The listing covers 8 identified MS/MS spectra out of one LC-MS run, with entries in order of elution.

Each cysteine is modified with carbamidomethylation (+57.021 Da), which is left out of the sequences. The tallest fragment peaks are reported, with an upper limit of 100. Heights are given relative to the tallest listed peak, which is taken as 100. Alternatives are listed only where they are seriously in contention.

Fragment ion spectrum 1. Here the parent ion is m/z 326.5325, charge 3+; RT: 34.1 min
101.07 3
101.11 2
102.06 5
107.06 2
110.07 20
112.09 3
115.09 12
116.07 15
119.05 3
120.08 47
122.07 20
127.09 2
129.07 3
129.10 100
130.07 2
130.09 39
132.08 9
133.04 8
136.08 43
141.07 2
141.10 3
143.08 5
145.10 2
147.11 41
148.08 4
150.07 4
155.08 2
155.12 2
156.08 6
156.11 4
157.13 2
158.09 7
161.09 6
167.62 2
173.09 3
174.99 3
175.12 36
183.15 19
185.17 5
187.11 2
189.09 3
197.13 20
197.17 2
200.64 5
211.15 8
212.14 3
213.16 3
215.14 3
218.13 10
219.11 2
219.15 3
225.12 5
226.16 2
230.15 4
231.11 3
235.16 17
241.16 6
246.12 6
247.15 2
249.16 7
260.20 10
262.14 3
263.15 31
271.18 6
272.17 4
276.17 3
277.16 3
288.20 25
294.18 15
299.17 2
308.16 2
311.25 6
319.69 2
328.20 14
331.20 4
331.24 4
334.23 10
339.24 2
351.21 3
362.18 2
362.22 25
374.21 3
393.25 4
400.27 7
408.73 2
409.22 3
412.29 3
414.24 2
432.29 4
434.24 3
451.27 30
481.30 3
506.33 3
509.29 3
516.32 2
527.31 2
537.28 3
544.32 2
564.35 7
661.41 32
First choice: STKPIYLR
Assignment confidence: very high, 99%
Modifications: none
Theoretical neutral mass: 976.5706 Da
Matched intensity: 23%
Cleavages seen: 6 of 7
Annotated peaks: 175.12 is y1; 288.20 is y2; 451.27 is y3; 564.35 is y4; 661.41 is y5; 189.09 is b2; 414.24 is b4; 158.09 is y1-NH3; 271.18 is y2-NH3; 434.24 is y3-NH3; 299.17 is b3-H2O; 161.09 is a2; 339.24 is KPI internal; 374.21 is PIY internal; 101.11 is imm K; 112.09 is imm R-NH3; 136.08 is imm Y

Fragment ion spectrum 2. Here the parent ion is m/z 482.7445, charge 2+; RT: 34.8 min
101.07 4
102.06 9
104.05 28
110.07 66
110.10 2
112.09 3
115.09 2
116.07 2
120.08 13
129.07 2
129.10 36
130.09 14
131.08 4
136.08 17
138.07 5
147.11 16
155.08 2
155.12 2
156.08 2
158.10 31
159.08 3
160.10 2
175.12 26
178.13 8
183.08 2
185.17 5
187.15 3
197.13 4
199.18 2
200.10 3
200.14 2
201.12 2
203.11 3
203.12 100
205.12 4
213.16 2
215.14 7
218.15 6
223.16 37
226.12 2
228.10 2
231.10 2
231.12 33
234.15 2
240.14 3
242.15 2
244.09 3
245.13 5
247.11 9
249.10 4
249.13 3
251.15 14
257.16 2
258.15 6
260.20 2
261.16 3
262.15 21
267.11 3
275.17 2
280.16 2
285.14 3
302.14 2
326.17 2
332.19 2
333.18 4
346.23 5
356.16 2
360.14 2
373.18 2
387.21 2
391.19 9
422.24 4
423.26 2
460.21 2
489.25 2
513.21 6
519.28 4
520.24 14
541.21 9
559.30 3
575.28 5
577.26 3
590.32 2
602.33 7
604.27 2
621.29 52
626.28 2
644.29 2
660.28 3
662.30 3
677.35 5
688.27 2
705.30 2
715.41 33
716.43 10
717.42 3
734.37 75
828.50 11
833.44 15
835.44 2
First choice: MVITEESR
Assignment confidence: very high, 99%
Modifications: none
Theoretical neutral mass: 963.4695 Da
Matched intensity: 45%
Cleavages seen: 7 of 7
Annotated peaks: 175.12 is y1; 262.15 is y2; 391.19 is y3; 520.24 is y4; 621.29 is y5; 734.37 is y6; 833.44 is y7; 231.12 is b2; 245.13 is y2-NH3; 203.12 is a2; 185.17 is VI-CO internal; 187.15 is IT-CO internal; 197.13 is IT-H2O internal; 213.16 is VI internal; 215.14 is IT internal; 231.10 is TE internal; 360.14 is TEE internal; 102.06 is imm E; 104.05 is imm M; 112.09 is imm R-NH3

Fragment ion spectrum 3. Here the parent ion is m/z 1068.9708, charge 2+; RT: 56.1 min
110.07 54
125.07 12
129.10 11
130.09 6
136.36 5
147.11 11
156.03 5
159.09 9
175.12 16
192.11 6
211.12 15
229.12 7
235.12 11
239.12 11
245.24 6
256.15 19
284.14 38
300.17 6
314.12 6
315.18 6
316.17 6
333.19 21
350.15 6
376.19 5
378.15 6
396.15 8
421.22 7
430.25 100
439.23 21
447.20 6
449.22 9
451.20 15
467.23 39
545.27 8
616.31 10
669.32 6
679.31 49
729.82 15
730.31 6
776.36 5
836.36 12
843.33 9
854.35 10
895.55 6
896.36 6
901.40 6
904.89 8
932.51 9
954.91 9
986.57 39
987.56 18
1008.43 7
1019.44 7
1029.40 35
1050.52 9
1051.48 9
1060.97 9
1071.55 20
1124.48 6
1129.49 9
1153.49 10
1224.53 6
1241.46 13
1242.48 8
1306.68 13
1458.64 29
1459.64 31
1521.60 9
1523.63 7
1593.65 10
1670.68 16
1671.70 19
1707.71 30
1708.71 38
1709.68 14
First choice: VETHPDPHTDYNDADPWK
Assignment confidence: very high, 99%
Modifications: none
Theoretical neutral mass: 2135.9185 Da
Matched intensity: 66%
Cleavages seen: 12 of 17
Annotated peaks: 147.11 is y1; 333.19 is y2; 430.25 is y3; 545.27 is y4; 616.31 is y5; 1008.43 is y8; 1224.53 is y10; 1458.64 is y12; 729.82 is y12²⁺; 1670.68 is y14; 954.91 is y16²⁺; 1019.44 is y17²⁺; 229.12 is b2; 467.23 is b4; 679.31 is b6; 776.36 is b7; 1129.49 is b10; 1521.60 is b13; 1707.71 is b15; 854.35 is b15²⁺; 129.10 is y1-H2O; 130.09 is y1-NH3; 315.18 is y2-H2O; 316.17 is y2-NH3; 449.22 is b4-H2O; 439.23 is a4; 211.12 is TH-CO internal; 235.12 is HP internal; 239.12 is TH internal; 256.15 is PW-CO internal; 284.14 is PW internal; 447.20 is HPDP internal; 451.20 is THPD internal; 110.07 is imm H; 159.09 is imm W; 1459.64 is y12 13C; 1671.70 is y14 13C; 1708.71 is b15 13C

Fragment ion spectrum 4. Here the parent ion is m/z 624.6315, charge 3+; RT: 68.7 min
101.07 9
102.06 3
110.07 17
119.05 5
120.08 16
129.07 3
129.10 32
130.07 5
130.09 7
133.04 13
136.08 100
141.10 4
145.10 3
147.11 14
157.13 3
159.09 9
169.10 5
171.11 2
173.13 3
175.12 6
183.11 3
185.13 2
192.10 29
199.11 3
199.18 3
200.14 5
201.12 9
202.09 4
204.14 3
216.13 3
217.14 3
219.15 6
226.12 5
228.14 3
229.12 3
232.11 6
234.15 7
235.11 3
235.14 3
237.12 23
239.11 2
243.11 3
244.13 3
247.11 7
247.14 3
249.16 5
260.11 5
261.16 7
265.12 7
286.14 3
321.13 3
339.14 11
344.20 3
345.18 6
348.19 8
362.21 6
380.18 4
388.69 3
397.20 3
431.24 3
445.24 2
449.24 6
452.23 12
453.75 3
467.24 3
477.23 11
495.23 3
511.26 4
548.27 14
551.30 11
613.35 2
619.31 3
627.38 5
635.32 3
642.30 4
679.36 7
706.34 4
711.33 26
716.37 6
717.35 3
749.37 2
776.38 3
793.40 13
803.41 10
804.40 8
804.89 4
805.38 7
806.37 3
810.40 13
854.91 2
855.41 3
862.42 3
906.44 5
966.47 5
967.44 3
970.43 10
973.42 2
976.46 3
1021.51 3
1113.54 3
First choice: YTAGQTHFYPAWTSNK
Assignment confidence: very high, 99%
Modifications: none
Theoretical neutral mass: 1870.8638 Da
Matched intensity: 43%
Cleavages seen: 10 of 15
Annotated peaks: 147.11 is y1; 261.16 is y2; 348.19 is y3; 449.24 is y4; 635.32 is y5; 803.41 is y7; 966.47 is y8; 1113.54 is y9; 854.91 is y15²⁺; 265.12 is b2; 806.37 is b14²⁺; 129.10 is y1-H2O; 130.09 is y1-NH3; 244.13 is y2-NH3; 548.27 is y9-H2O²⁺; 247.11 is b2-H2O; 237.12 is a2; 101.07 is imm Q; 110.07 is imm H; 120.08 is imm F; 136.08 is imm Y; 159.09 is imm W; 855.41 is y15²⁺ 13C

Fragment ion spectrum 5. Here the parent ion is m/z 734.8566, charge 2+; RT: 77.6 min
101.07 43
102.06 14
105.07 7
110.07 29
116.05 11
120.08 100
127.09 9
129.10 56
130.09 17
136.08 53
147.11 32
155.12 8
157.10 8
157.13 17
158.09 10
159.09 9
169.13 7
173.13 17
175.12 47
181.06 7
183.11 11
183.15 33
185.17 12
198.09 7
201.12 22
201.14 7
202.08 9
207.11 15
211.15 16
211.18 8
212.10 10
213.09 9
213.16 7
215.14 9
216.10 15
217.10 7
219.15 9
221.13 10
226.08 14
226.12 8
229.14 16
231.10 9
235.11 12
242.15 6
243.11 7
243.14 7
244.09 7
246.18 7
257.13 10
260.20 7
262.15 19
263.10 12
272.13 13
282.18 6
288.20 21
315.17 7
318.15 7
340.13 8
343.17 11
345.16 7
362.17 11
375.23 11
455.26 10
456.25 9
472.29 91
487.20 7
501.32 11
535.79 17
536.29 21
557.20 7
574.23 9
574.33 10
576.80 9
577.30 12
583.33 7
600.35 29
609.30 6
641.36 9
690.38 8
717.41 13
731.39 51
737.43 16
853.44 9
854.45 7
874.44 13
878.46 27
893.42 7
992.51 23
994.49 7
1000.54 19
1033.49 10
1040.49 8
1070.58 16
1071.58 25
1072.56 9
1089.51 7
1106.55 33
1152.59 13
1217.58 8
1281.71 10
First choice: FSQNNFMQPISR
Assignment confidence: very high, 99%
Modifications: none
Theoretical neutral mass: 1467.6929 Da
Matched intensity: 36%
Cleavages seen: 9 of 11
Annotated peaks: 175.12 is y1; 262.15 is y2; 472.29 is y4; 600.35 is y5; 731.39 is y6; 878.46 is y7; 992.51 is y8; 1106.55 is y9; 235.11 is b2; 158.09 is y1-NH3; 455.26 is y4-NH3; 583.33 is y5-NH3; 1089.51 is y9-NH3; 1217.58 is y10-NH3; 609.30 is y10-NH3²⁺; 217.10 is b2-H2O; 345.16 is b3-H2O; 574.23 is b5-NH3; 207.11 is a2; 101.07 is imm Q; 120.08 is imm F

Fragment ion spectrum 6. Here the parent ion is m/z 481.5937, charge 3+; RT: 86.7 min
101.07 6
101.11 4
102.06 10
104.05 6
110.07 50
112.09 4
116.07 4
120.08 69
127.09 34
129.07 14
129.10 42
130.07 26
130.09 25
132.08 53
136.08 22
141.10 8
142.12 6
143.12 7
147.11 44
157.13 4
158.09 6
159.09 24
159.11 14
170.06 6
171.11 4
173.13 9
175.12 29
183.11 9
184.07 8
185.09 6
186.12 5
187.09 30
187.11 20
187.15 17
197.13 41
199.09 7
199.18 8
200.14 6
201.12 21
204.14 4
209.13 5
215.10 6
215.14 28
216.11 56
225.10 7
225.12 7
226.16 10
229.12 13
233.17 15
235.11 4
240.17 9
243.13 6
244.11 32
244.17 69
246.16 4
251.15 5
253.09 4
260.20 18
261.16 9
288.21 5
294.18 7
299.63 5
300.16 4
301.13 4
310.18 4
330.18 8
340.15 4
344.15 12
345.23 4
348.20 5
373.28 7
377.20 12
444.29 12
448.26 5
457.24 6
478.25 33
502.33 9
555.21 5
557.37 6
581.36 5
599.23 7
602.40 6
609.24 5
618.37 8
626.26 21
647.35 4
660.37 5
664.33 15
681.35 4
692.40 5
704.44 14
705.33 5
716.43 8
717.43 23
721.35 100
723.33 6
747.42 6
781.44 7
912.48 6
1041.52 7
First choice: TSHDNAIFLSLPK
Assignment confidence: very high, 99%
Modifications: none
Theoretical neutral mass: 1441.7565 Da
Matched intensity: 26%
Cleavages seen: 7 of 12
Annotated peaks: 147.11 is y1; 244.17 is y2; 444.29 is y4; 557.37 is y5; 704.44 is y6; 555.21 is b5; 626.26 is b6; 129.10 is y1-H2O; 130.09 is y1-NH3; 226.16 is y2-H2O; 101.11 is imm K; 110.07 is imm H; 120.08 is imm F

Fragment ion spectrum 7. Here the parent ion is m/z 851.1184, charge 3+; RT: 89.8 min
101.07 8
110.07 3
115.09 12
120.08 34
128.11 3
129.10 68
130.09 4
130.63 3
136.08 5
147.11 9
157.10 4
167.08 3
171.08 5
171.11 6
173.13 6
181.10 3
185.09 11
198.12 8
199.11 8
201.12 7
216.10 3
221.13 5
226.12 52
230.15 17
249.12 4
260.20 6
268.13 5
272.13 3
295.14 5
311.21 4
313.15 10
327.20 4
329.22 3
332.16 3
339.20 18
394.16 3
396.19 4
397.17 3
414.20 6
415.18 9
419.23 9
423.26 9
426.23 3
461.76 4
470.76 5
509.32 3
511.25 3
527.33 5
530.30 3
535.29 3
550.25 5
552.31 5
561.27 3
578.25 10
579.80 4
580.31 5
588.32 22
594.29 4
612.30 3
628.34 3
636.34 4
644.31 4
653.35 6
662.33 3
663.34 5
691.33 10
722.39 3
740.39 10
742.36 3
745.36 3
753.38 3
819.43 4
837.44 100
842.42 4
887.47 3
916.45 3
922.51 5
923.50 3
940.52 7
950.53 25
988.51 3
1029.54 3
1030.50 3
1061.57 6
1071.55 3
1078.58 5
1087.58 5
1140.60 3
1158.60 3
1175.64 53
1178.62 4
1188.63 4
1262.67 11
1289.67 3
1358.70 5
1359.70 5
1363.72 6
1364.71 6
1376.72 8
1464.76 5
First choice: VTKPTPTNTFTTSPQLPSTEYLK
Assignment confidence: very high, 99%
Modifications: none
Theoretical neutral mass: 2550.3217 Da
Matched intensity: 85%
Cleavages seen: 16 of 22
Annotated peaks: 147.11 is y1; 260.20 is y2; 423.26 is y3; 552.31 is y4; 653.35 is y5; 740.39 is y6; 837.44 is y7; 419.23 is y7²⁺; 950.53 is y8; 1078.58 is y9; 1175.64 is y10; 588.32 is y10²⁺; 1262.67 is y11; 1363.72 is y12; 1464.76 is y13; 201.12 is b2; 329.22 is b3; 940.52 is b9; 470.76 is b9²⁺; 1087.58 is b10; 1188.63 is b11; 1289.67 is b12; 1376.72 is b13; 129.10 is y1-H2O; 130.09 is y1-NH3; 819.43 is y7-H2O; 1061.57 is y9-NH3; 579.80 is y10-NH3²⁺; 311.21 is b3-H2O; 922.51 is b9-H2O; 923.50 is b9-NH3; 461.76 is b9-H2O²⁺; 535.29 is b10-H2O²⁺; 636.34 is b12-H2O²⁺; 1358.70 is b13-H2O; 173.13 is a2; 157.10 is SP-CO internal; 167.08 is SP-H2O internal; 171.11 is PT-CO internal; 181.10 is PT-H2O internal; 185.09 is SP internal; 198.12 is PQ-CO internal; 199.11 is PT internal; 216.10 is TN internal; 221.13 is TF-CO internal; 226.12 is PQ internal; 230.15 is TK internal; 249.12 is TF internal; 295.14 is PTN-H2O internal; 313.15 is PTN internal; 327.20 is TKP internal; 339.20 is PQL internal; 394.16 is TEY internal; 414.20 is TPTN internal; 415.18 is PSTE internal; 426.23 is SPQL internal; 511.25 is PTPTN internal; 561.27 is PTNTF internal; 578.25 is PSTEY internal; 612.30 is PTPTNT internal; 691.33 is PSTEYL internal; 101.07 is imm Q; 120.08 is imm F; 136.08 is imm Y; 1359.70 is b13-H2O 13C; 1364.71 is y12 13C

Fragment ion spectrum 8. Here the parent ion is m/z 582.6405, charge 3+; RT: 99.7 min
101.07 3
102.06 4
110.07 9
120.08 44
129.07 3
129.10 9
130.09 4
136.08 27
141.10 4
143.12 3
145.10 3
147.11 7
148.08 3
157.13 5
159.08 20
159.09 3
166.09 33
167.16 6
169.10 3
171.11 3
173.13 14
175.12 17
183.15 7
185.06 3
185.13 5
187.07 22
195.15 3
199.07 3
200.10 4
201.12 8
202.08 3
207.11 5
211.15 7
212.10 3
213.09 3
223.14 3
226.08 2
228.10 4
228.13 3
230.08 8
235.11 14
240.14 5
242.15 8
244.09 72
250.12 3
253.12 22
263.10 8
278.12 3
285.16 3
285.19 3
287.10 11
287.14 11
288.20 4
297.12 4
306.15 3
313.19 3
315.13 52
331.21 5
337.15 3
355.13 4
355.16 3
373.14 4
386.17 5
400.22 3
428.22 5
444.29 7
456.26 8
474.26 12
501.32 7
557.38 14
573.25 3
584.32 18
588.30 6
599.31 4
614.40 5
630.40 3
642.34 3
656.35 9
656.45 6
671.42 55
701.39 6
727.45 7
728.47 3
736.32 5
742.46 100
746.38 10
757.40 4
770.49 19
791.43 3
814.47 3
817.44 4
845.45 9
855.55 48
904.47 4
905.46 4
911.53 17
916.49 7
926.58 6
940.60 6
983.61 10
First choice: SLEENYVPLINPTEK
Assignment confidence: high, 90%
Modifications: none
Theoretical neutral mass: 1744.8883 Da
Matched intensity: 13%
Cleavages seen: 9 of 14
Annotated peaks: 147.11 is y1; 474.26 is y4; 588.30 is y5; 701.39 is y6; 814.47 is y7; 911.53 is y8; 456.26 is y8²⁺; 201.12 is b2; 573.25 is b5; 736.32 is b6; 129.10 is y1-H2O; 130.09 is y1-NH3; 173.13 is a2; 102.06 is imm E; 136.08 is imm Y

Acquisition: Sample from Candida albicans. For digestion, trypsin was used. Spectra were acquired by HCD fragmentation; the instrument was LTQ Orbitrap Elite.